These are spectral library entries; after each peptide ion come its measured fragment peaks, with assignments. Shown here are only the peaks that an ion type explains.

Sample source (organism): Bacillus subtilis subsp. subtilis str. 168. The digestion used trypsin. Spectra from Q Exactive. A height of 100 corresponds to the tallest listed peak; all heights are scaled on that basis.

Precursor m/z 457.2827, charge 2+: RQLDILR
101.072 1 <immonium Q>
112.087 4 <immonium R-NH3>
157.109 6 <y1-H2O>
158.092 9 <y1-NH3>
175.119 34 <y1>
271.177 3 <y2-NH3>
288.204 2 <y2>
401.288 22 <y3>
496.252 6 <b4-NH3>
513.279 25 <b4>
516.314 2 <y4>
609.333 6 <b5-NH3>
626.361 8 <b5>
629.398 3 <y5>
711.449 5 <a6>
739.451 7 <b6>
740.442 3 <y6-NH3>
757.461 6 <y6>
913.563 100 <parent>
Chance of being right: 99%

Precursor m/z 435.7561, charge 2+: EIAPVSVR
102.055 5 <a1>
141.102 7 <internal-AP-CO>
158.093 2 <y1-NH3>
159.113 2 <internal-VS-CO>
169.098 5 <internal-AP>
169.134 20 <internal-PV-CO>
175.119 19 <y1>
187.109 2 <internal-VS>
197.129 28 <internal-PV>
215.139 55 <a2>
225.123 7 <b2-H2O>
243.135 14 <b2>
274.186 4 <y2>
284.160 3 <internal-PVS>
361.219 33 <y3>
460.289 20 <y4>
557.341 100 <y5>
628.378 46 <y6>
Chance of being right: 99%

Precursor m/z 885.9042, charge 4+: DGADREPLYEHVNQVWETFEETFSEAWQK
101.072 5 <immonium Q>
102.055 13 <immonium E>
110.072 4 <immonium H>
120.081 100 <immonium F>
129.103 11 <y1-H2O>
130.086 15 <y1-NH3>
136.076 5 <immonium Y>
147.113 28 <y1>
159.092 40 <immonium W>
221.129 18 <internal-TF-CO>
241.081 4 <internal-EE-H2O>
249.124 15 <internal-TF>
257.161 8 <y2-H2O>
258.146 13 <y2-NH3>
259.091 10 <internal-EE>
275.172 16 <y2>
277.119 15 <internal-FE>
288.119 6 <internal-SEA>
315.145 7 <internal-WQ>
316.127 5 <internal-WE>
378.167 6 <internal-ETF>
386.183 5 <internal-AWQ>
439.218 11 <y7-H2O++>
461.252 20 <y3>
532.289 18 <y4>
642.286 5 <b11++>
644.270 4 <b6>
661.331 13 <y5>
748.839 7 <b13++>
895.432 27 <y7>
996.477 24 <y8>
1107.525 4 <y9-H2O>
1125.520 18 <y9>
1146.510 7 <b10>
1208.559 6 <b20++>
1254.564 15 <y10>
1382.629 14 <b12>
1400.635 50 <y22++>
1513.700 8 <y24++>
1596.739 5 <a14>
1624.741 67 <b14>
1706.780 9 <b15-NH3>
1723.805 98 <b15>
1881.901 7 <a16>
1909.884 35 <b16>
2038.927 50 <b17>
2121.964 59 <b18-H2O>
2139.985 32 <b18>
2269.030 9 <b19-H2O>
2287.042 11 <b19>
2416.089 12 <b20>
2545.106 8 <b21>
2628.162 11 <b22-H2O>
Chance of being right: 99%

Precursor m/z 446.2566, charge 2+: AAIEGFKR
102.055 1 <immonium E>
115.087 38 <a2>
143.082 28 <b2>
157.134 26 <internal-AI-CO>
175.119 35 <y1>
185.129 7 <internal-AI>
215.139 13 <internal-IE-CO>
238.159 1 <b3-H2O>
243.134 10 <internal-IE>
254.156 4 <y4++>
256.166 10 <b3>
276.170 1 <internal-FK>
286.187 3 <y2-NH3>
303.214 3 <y2>
318.677 5 <y5++>
450.283 5 <y3>
490.277 3 <y4-NH3>
507.304 80 <y4>
618.336 13 <y5-H2O>
636.347 100 <y5>
749.431 60 <y6>
820.467 16 <y7>
Chance of being right: 99%

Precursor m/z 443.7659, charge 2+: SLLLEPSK
102.056 1 <immonium E>
129.102 12 <y1-H2O>
130.087 4 <y1-NH3>
147.113 11 <y1>
173.129 100 <a2>
185.092 3 <internal-PS>
199.181 13 <internal-LL-CO>
201.124 27 <b2>
215.139 1 <internal-LE-CO>
216.133 2 <y2-H2O>
227.175 6 <internal-LL>
234.145 7 <y2>
243.134 2 <internal-LE>
313.187 5 <y3-H2O>
314.208 5 <b3>
331.198 57 <y3>
356.219 1 <internal-LLE>
460.242 8 <y4>
573.325 14 <y5>
686.409 24 <y6>
Chance of being right: 99%